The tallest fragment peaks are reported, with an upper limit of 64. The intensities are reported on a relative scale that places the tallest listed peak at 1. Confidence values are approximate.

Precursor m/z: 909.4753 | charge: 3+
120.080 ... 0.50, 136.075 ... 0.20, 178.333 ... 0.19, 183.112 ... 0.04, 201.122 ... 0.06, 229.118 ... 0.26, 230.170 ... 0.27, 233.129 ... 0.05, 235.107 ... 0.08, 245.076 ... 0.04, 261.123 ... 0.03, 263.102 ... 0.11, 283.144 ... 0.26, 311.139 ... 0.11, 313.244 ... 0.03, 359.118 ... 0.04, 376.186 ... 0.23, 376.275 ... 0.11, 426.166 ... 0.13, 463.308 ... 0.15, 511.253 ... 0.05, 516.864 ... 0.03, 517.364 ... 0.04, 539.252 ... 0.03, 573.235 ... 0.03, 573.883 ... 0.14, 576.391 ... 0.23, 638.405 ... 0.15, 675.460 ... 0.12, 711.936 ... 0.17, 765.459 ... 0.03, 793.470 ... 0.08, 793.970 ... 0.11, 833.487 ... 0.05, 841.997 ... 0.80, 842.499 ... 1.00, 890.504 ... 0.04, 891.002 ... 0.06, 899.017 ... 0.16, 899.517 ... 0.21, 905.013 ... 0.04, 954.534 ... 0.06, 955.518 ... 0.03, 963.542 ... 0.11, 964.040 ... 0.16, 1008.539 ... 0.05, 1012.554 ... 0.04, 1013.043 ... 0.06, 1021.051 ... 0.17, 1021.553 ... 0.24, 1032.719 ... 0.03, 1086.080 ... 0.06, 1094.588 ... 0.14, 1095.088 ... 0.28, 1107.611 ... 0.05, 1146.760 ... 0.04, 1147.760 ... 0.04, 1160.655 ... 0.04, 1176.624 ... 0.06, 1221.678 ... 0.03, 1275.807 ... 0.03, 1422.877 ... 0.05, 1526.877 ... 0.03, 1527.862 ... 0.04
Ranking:
- IDFYFDENPYFENK[+229.1629]VLSK[+229.1629] (almost certain, 99%)
Theoretical neutral mass: 2725.4045 Da
Mass error: -0.2 ppm
Explained intensity: 91%
Bond coverage: 16 of 17
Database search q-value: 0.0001
Protein: Protein SET (SET, Q01105)
Location: 137-154
Organism: Homo sapiens
Peak labels: 376.275 (y1); 463.308 (y2); 576.391 (y3); 675.460 (y4); 1032.719 (y5); 516.864 (y5^2); 1146.760 (y6); 573.883 (y6^2); 1275.807 (y7); 638.405 (y7^2); 1422.877 (y8); 711.936 (y8^2); 793.470 (y9^2); 841.997 (y10^2); 899.017 (y11^2); 963.542 (y12^2); 1021.051 (y13^2); 1094.588 (y14^2); 229.118 (b2); 376.186 (b3); 539.252 (b4); 833.487 (y10-NH3^2); 890.504 (y11-NH3^2); 954.534 (y12-H2O^2); 1086.080 (y14-NH3^2); 201.122 (a2); 511.253 (a4); 233.129 (int. PY-CO); 235.107 (int. DF-CO); 245.076 (int. DE); 261.123 (int. PY); 263.102 (int. DF); 283.144 (int. FY-CO); 311.139 (int. FY); 359.118 (int. DEN); 426.166 (int. DFY); 573.235 (int. DFYF); 1008.539 (int. PYFENK[+229.1629]); 120.080 (F immonium); 136.075 (Y immonium); 230.170 (tag ion); 793.970 (y9^2 13C); 842.499 (y10^2 13C); 891.002 (y11-NH3^2 13C); 899.517 (y11^2 13C); 964.040 (y12^2 13C); 1021.553 (y13^2 13C); 1095.088 (y14^2 13C); 1147.760 (y6 13C)

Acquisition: The sample was obtained from Homo sapiens. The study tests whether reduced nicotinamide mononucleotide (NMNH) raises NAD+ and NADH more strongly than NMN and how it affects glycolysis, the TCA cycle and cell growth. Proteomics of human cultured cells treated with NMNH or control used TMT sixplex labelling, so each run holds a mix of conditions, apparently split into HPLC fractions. Experimental condition: material: cultured cells. Proteins were proteolysed with trypsin. Peptides were fragmented with HCD and the spectra were recorded on Orbitrap Fusion Lumos.